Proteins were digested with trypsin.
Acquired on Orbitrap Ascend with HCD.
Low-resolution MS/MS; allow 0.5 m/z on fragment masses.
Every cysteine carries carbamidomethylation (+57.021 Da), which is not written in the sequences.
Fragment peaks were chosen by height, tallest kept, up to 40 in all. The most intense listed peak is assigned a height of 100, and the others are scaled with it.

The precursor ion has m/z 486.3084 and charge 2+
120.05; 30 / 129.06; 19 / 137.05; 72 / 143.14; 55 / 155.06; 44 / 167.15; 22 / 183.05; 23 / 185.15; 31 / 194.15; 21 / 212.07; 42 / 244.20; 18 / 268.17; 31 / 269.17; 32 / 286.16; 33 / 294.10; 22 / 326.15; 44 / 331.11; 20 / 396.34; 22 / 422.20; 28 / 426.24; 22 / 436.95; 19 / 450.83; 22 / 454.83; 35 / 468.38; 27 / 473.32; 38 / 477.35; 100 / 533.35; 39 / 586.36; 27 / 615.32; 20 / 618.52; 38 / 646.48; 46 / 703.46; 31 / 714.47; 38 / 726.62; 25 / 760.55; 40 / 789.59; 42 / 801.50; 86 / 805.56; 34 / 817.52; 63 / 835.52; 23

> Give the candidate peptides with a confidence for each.
R[+10.0083]PIVGLGGGK[+8.0142]
Reliability: firm, 99%

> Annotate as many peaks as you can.
y1-H2O at 137.05, y1 at 155.06, y2-H2O at 194.15, y2 at 212.07, y3 at 269.17, y4 at 326.15, y5-NH3 at 422.20, precursor-H2O^2 at 477.35, b5 at 533.35, b6 at 646.48, b7 at 703.46, b8 at 760.55, y9 at 805.56, b9 at 817.52

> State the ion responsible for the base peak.
At m/z 477.35 the ion is precursor-H2O^2, which denotes the whole peptide after loss of water.

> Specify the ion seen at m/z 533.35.
It is b5 at m/z 533.35: the first 5 residues (RPIVG), charge 1+.